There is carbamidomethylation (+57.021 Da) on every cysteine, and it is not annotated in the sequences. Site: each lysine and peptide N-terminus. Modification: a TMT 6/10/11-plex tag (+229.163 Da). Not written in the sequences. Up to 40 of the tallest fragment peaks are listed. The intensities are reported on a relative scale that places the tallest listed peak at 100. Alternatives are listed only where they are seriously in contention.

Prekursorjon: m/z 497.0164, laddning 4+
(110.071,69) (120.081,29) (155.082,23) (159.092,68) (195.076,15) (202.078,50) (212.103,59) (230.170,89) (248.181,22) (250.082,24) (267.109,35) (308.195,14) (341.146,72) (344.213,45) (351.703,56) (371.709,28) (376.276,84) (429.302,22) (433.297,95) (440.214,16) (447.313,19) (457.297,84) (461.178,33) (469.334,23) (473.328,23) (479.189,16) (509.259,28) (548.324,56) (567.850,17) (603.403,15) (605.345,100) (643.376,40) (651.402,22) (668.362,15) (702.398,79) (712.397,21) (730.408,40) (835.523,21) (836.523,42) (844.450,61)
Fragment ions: 376.276: y1 +K; 433.297: y2 +G; 548.324: y3 +N[Deamidated]; 605.345: y4 +G; 702.398: y5 +P; 351.703: y5++; 344.213: b1 +N; 457.297: b2 +L; 643.376: b3 +W; 730.408: b4 +S; 844.450: b5 +N; 712.397: b4-H2O; 429.302: a2; 155.082: internal PG; 212.103: internal NP; 341.146: internal PNE; 440.214: internal PNEV; 159.092: imm W; 230.170: intact tag
Interpretation: NLWSNPNEVPGN[Deamidated]GK
How sure: confident
Close rivals: none
Calculated mass: 1984.0420 Da; Explained intensity: 66%; Backbone bonds with an ion: 10 of 13; Stretches of unproven order: P6-V9

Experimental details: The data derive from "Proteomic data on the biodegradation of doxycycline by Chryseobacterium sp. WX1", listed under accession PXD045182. The biological material was derived from Chryseobacterium sp. P567. Conditions of this sample: strain: WX1; material: cells; time: 24 h; medium: doxycycline degradation medium. Digestion enzyme: trypsin. Acquired on Orbitrap Exploris 480 with HCD.